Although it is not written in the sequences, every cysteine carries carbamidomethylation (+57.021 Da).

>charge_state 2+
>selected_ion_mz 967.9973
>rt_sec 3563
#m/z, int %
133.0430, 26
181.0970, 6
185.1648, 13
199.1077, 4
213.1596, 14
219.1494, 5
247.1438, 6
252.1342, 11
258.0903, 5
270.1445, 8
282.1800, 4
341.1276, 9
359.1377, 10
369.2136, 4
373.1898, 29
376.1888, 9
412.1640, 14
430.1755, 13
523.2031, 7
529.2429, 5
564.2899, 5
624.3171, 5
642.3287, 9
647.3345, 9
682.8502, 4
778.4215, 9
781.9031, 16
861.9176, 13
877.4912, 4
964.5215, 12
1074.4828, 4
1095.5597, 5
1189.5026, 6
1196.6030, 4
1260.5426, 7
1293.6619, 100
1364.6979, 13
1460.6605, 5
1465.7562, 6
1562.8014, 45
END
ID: VICPTAPTMSVTLNAGFR
How sure: firm
Alternative assignments: none in contention
Mods: only the fixed ones
Backbone bonds with an ion: 11 of 17
Protein match: palmitoyl-protein hydrolase (PSYICH_LOCUS15624, A0A9P0DER5)
Position in protein: 44-61
Taxon: Psylliodes chrysocephalus
Observed mass: 1933.980 Da
Residues the ladder does not order: V1-I2, T12-L13, N14-R18
Identified fragments: 133.04 imm. C(cam); 181.10 internal PT-H2O; 185.16 a(2); 199.11 internal PT; 213.16 b(2); 252.13 internal PTA-H2O; 258.09 internal CP; 270.14 internal PTA; 341.13 internal CPT-H2O; 359.14 internal CPT; 373.19 b(3); 430.18 internal CPTA; 564.29 y(5); 624.32 b(6)-H2O; 642.33 b(6); 647.33 y(12)^2+; 682.85 y(13)^2+; 778.42 y(7); 781.90 y(15)^2+; 861.92 y(16)^2+; 877.49 y(8); 964.52 y(9); 1095.56 y(10); 1196.60 y(11); 1293.66 y(12); 1364.70 y(13); 1465.76 y(14); 1562.80 y(15)
Probably co-isolated: VFEVSLADLQNDNDAER, 2+, precursor 967.96. Ions: 247.14 b(2); 376.19 b(3); 1074.48 y(9); 1189.50 y(10); 1260.54 y(11); 1460.66 y(13)

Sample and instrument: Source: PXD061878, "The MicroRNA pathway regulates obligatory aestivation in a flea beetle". Source organism: Psylliodes chrysocephalus. Conditions of this sample: material: whole body, adult females (pool of 4). The digesting enzyme was trypsin. Mass spectrometer: Q Exactive. Fragmentation method: HCD.